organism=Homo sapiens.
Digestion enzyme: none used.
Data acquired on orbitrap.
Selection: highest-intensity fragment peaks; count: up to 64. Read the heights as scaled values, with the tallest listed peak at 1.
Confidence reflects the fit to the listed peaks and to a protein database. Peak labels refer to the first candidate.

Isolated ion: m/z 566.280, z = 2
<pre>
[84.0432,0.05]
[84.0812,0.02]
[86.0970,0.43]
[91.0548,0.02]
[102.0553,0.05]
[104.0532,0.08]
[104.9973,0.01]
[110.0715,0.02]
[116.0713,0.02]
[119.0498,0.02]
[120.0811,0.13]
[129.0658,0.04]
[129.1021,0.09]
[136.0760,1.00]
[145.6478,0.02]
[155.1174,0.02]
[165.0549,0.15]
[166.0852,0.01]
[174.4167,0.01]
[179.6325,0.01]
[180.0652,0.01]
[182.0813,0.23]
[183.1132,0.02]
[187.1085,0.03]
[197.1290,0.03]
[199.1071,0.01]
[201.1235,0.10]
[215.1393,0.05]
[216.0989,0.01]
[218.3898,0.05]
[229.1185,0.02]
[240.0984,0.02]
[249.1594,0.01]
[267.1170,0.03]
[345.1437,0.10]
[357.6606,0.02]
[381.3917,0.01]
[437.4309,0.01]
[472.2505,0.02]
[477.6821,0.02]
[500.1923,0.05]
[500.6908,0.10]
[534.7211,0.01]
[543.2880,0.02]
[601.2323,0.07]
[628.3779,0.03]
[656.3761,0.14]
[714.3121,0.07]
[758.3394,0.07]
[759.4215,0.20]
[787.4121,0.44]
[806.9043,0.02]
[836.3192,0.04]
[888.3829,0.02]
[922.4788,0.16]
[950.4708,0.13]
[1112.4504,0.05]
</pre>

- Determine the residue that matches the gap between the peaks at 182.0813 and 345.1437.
  The gap amounts to 163.0624; the matching residue is tyrosine (Y) at residue mass 163.0633.

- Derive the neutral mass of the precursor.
  Computed: 1130.545 Da. Method: (m/z − 1.00728) × 2.

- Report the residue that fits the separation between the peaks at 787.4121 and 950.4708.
  The separation is 163.0587, consistent with tyrosine (Y) at residue mass 163.0633.

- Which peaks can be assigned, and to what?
  86.0970,imm L/I
104.0532,imm M
136.0760,imm Y
182.0813,y1
183.1132,internal TV-H2O
201.1235,internal TV
345.1437,y2
472.2505,b4
543.2880,b5
628.3779,a6
656.3761,b6
759.4215,a7
787.4121,b7
922.4788,a8
950.4708,b8

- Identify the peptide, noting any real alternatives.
  DTVRALMYY
Estimated confidence: almost certain, 98%